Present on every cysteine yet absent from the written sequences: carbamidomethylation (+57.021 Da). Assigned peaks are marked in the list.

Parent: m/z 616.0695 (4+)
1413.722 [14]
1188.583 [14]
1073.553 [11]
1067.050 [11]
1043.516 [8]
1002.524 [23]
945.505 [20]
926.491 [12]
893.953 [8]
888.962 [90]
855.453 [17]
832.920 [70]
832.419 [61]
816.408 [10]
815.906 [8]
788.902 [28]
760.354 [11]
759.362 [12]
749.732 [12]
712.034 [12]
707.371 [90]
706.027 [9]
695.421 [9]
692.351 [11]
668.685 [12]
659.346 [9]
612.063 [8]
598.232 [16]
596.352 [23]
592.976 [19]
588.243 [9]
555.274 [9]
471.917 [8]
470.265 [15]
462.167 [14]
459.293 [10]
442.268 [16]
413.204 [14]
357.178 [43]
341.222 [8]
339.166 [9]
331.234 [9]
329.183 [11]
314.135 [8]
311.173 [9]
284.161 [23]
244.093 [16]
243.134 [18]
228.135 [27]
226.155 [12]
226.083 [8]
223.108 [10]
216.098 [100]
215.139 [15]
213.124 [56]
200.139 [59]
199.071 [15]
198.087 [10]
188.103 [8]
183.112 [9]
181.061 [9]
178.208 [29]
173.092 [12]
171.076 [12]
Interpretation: unknown

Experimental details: The biological source of the sample is Macaca mulatta. Experimental condition: material: depleted plasma; health: cortical injury of primary motor cortex; time: 14 days after injury (before second infusion). Proteolytic enzyme: trypsin. The measurements used Orbitrap Fusion Lumos as the mass spectrometer and HCD for fragmentation.